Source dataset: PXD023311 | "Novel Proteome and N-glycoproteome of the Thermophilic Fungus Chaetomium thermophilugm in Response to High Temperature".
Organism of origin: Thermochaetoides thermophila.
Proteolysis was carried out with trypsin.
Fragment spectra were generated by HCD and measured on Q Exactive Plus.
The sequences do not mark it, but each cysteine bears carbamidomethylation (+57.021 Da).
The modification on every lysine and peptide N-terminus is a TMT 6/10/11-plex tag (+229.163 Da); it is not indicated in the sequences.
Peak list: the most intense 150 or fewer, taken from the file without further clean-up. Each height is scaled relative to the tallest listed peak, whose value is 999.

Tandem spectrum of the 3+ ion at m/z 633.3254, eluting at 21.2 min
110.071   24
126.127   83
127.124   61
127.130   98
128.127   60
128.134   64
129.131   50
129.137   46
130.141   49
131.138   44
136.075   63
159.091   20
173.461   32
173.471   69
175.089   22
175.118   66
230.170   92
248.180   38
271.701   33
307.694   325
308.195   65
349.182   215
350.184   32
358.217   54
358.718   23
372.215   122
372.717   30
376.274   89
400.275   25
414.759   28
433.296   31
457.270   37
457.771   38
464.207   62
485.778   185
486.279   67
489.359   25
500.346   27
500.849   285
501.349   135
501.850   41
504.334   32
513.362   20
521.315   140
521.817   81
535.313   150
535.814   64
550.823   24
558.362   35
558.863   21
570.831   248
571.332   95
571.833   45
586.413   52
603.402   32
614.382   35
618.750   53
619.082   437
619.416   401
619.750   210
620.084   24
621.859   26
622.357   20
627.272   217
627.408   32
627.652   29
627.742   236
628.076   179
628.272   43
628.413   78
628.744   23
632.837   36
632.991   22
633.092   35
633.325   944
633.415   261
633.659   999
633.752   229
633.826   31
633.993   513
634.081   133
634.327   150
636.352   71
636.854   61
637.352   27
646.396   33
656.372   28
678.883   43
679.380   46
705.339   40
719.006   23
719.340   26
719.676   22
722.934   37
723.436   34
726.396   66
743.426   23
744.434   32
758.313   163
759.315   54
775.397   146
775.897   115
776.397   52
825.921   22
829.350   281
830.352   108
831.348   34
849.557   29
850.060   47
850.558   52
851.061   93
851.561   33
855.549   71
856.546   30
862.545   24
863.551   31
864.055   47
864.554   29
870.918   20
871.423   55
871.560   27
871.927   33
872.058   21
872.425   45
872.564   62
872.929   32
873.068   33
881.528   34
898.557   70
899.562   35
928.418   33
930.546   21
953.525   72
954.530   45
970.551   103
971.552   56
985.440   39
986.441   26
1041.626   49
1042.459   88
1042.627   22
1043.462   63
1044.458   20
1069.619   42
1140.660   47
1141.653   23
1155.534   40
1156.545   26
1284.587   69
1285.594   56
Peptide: RLDELGGVAMYDSSR 99%
Modifications: only the fixed ones; Formula: C77[13C]4H133N22[15N]O27S; Bonds covered: 11 of 14; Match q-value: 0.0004; Species: Chaetomium thermophilum
Annotated peaks:
633.66 prec(3+) iso1
633.33 prec(3+)
633.99 prec(3+) iso2
307.69 b3(2+)
829.35 y7
570.83 b9(2+)
627.27 y5
349.18 y3
485.78 b7(2+)
758.31 y6
535.31 b8(2+)
634.33 prec(3+) iso3
775.40 b12(2+)
372.22 b4(2+)
775.90 b12(2+) iso1
830.35 y7 iso1
970.55 b7
127.13 reporter
571.33 b9(2+) iso1
230.17 intact tag
1042.46 y10
126.13 reporter
953.53 b7-17
636.35 b10(2+)
1284.59 y12
486.28 b7(2+) iso1
175.12 y1
726.40 b4-17
308.20 b3(2+) iso1
535.81 b8(2+) iso1
128.13 reporter
136.08 immonium Y
1043.46 y10 iso1
464.21 y4
127.12 reporter
636.85 b10(2+) iso1
128.13 reporter
1285.59 y12 iso1
971.55 b7 iso1
759.32 y6 iso1
776.40 b12(2+) iso2
129.13 reporter
130.14 reporter
1041.63 a8
1140.66 b9
129.14 reporter
571.83 b9(2+) iso2
954.53 b7-17 iso1
131.14 reporter
1069.62 b8
1155.53 y11
985.44 y9
457.77 b6(2+) iso1
457.27 b6(2+)
614.38 b3
831.35 y7 iso2
928.42 y8
350.18 y3 iso1
372.72 b4(2+) iso1
627.65 prec-17(3+)
637.35 b10(2+) iso2
986.44 y9 iso1
1156.55 y11 iso1
743.43 b4
1042.63 a8 iso1
1044.46 y10 iso2